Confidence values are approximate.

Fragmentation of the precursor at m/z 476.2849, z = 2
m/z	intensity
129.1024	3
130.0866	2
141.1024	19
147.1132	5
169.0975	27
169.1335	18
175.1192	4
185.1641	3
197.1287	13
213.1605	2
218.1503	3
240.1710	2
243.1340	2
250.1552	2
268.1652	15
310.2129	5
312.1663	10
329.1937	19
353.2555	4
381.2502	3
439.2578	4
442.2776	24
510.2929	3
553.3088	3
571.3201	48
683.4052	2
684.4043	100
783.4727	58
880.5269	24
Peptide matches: {"APVLEIPGR": "very strong"}
Mods: none | Molecular formula: C43H74N12O12 | Monoisotopic mass: 950.5549 Da | Intensity explained: 96% | Bond coverage: 7 of 8 | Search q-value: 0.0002 | Precursor neutral mass: 950.555 Da
Peaks accounted for:
175.1192 y1
329.1937 y3
442.2776 y4
571.3201 y5
684.4043 y6
783.4727 y7
880.5269 y8
169.0975 b2
268.1652 b3
381.2502 b4
510.2929 b5
312.1663 y3-NH3
553.3088 y5-H2O
250.1552 b3-H2O
141.1024 a2
240.1710 a3
353.2555 a4
169.1335 int. PV-CO
185.1641 int. VL-CO
197.1287 int. PV
213.1605 int. VL
243.1340 int. LE
310.2129 int. PVL
439.2578 int. PVLE

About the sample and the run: Organisms in this study: Spodoptera frugiperda and Trichoplusia ni. The proteins had been digested by trypsin. The peak lists were processed by MaxQuant, which moves fragments of known charge to their 1+ m/z.